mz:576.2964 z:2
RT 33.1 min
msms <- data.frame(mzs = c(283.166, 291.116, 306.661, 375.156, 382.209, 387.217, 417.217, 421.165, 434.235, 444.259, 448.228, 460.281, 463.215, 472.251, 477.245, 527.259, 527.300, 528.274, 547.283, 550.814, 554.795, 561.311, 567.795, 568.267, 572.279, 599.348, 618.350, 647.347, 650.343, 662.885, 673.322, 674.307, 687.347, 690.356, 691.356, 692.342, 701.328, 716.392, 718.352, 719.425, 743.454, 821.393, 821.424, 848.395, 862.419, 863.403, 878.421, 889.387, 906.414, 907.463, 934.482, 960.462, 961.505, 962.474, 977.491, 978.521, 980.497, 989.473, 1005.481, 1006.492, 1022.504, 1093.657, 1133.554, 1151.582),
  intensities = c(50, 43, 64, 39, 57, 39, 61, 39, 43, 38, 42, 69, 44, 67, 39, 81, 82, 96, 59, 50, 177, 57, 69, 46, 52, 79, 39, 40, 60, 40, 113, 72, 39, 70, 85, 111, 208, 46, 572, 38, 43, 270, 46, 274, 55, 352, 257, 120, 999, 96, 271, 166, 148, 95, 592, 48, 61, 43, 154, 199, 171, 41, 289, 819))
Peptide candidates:
- [+43.0058]-FLREEMGVK, probability 0.85
- another sequence or form, probability 0.15
Formula: C50H82N14O15S; Mass error: -1.9 ppm; Bonds covered: 5 of 8; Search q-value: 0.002; Observed mass: 1150.578 Da; Residues whose order the peaks leave open: L2-R3, M6-G7
Fragment matches:
* 434.235 = y(4)
* 692.342 = y(6)
* 961.505 = y(8)
* 718.352 = b(5)
* 906.414 = b(7)
* 1005.481 = b(8)
* 417.217 = y(4)-NH3
* 674.307 = y(6)-H2O
* 472.251 = y(8)-H2O++
* 572.279 = b(4)-NH3
* 701.328 = b(5)-NH3
* 889.387 = b(7)-NH3
* 690.356 = a(5)
* 878.421 = a(7)
* 977.491 = a(8)
* 567.795 = prec-NH3++
* 1151.582 = prec
* 528.274 = internal LREE

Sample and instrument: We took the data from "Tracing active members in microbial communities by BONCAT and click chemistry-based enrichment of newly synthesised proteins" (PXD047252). Organisms in this study: Saccharomyces cerevisiae and Escherichia coli str. K-12 substr. W3110. Recorded for this sample: extract: newly synthesised protein eluate (amino acid-blocked streptavidin beads). Proteins were cut into peptides with trypsin. MS used: Bruker Daltonics timsTOF series.